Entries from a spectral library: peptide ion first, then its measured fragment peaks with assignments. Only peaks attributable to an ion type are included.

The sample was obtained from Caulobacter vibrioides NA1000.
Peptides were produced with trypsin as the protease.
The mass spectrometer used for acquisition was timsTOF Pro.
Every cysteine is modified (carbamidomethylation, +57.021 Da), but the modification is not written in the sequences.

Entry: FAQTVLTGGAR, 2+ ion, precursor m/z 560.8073
202.120 : 41 (internal QT-CO),
230.111 : 37 (internal QT),
347.166 : 91 (b3),
360.194 : 164 (y4),
430.210 : 154 (b4-H2O),
448.214 : 62 (b4),
461.244 : 415 (y5),
478.264 : 52 (y10-H2O^2),
478.761 : 150 (y10-NH3^2),
529.274 : 174 (b5-H2O),
547.292 : 86 (b5),
574.330 : 1000 (y6),
643.357 : 36 (b6-NH3),
660.360 : 89 (b6),
673.400 : 527 (y7),
761.412 : 55 (b7),
774.446 : 711 (y8),
884.486 : 194 (y9-H2O),
902.510 : 270 (y9),
955.519 : 40 (y10-H2O),
973.539 : 101 (y10)
Match confidence: 99%

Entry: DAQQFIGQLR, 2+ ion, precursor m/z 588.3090
257.126 : 25 (internal QQ),
276.135 : 36 (internal QF),
288.205 : 116 (y2),
315.130 : 111 (b3),
367.218 : 82 (y6^2),
416.259 : 104 (y3),
443.189 : 137 (b4),
456.260 : 55 (y4-NH3),
473.284 : 852 (y4),
495.281 : 126 (y8^2),
562.265 : 29 (a5),
569.343 : 28 (y5-NH3),
572.244 : 30 (b5-H2O),
573.236 : 41 (b5-NH3),
586.366 : 951 (y5),
590.256 : 387 (b5),
686.321 : 26 (b6-NH3),
733.434 : 1000 (y6),
760.365 : 27 (b7),
844.466 : 237 (y7-NH3),
861.491 : 905 (y7),
972.518 : 195 (y8-NH3)
Match confidence: 99%

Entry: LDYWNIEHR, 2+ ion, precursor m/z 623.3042
312.179 : 20 (y2),
364.182 : 24 (a3),
392.182 : 39 (b3),
419.204 : 19 (y6-NH3^2),
441.218 : 49 (y3),
500.242 : 19 (y7-H2O^2),
554.300 : 92 (y4),
578.264 : 29 (b4),
579.216 : 47 (internal DYWN),
668.343 : 381 (y5),
675.274 : 24 (b5-NH3),
692.298 : 27 (b5),
788.356 : 31 (b6-NH3),
854.424 : 121 (y6),
1017.491 : 198 (y7),
1132.516 : 203 (y8),
1245.598 : 1000 (parent)
Match confidence: 99%

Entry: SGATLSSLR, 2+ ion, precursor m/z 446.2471
289.152 : 19 (a4),
299.131 : 50 (b4-H2O),
317.144 : 62 (b4),
365.217 : 27 (y7-H2O^2),
375.231 : 145 (y3),
412.215 : 52 (b5-H2O),
444.254 : 55 (y4-H2O),
462.266 : 1000 (y4),
575.349 : 851 (y5),
658.387 : 207 (y6-H2O),
676.395 : 786 (y6),
729.423 : 53 (y7-H2O),
747.432 : 257 (y7),
804.460 : 124 (y8)
Match confidence: 99%

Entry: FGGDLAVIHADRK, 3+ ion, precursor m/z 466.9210
230.079 : 66 (internal GGD),
284.200 : 98 (internal LAV),
370.217 : 165 (y6^2),
377.146 : 80 (b4),
418.241 : 61 (y3),
455.267 : 141 (y8^2),
489.280 : 400 (y4),
511.811 : 67 (y9^2),
512.312 : 71 (y9^2 M+1),
597.826 : 87 (y11^2),
626.336 : 1000 (y5),
739.421 : 434 (y6),
838.480 : 477 (y7),
909.520 : 257 (y8)
Match confidence: 99%